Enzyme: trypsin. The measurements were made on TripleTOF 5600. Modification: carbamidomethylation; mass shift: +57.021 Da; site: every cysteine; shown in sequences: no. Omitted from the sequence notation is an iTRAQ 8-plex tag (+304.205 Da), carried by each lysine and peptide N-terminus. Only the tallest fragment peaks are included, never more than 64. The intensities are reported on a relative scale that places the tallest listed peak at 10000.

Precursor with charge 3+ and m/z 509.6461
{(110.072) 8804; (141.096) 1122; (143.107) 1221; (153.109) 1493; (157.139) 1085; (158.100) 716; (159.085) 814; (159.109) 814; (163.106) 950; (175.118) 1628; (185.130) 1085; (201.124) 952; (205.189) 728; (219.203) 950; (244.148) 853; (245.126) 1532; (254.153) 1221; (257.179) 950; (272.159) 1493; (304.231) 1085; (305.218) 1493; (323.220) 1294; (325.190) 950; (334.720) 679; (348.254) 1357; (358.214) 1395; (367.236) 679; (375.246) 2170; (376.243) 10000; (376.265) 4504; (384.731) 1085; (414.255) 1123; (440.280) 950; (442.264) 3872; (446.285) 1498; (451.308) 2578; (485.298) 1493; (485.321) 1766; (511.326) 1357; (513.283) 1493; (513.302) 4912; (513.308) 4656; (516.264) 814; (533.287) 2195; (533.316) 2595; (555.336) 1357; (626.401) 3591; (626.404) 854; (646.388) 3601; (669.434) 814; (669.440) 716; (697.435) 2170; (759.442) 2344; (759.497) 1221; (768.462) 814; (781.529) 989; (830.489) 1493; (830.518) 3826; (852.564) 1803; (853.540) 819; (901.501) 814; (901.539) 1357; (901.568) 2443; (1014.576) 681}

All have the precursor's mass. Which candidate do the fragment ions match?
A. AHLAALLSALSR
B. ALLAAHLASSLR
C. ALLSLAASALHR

It's A: AHLAALLSALSR.

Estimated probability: 0.99
Explained peaks: 376.243 [b1+] | 110.072 [imm. H] | 513.308 [b2+] | 442.264 [y9-H2O++] | 830.518 [y8+] | 646.388 [y6+] | 626.401 [b3+] | 697.435 [b4+] | 485.321 [a2+] | 175.118 [y1+] | 245.126 [y2-NH3+] | 272.159 [int(LSA)] | 358.214 [y3-NH3+] | 348.254 [a1+] | 901.539 [y9+] | 185.130 [int(LA)] | 384.731 [b5++] | 201.124 [int(LS)] | 669.434 [a4+] | 768.462 [b5+]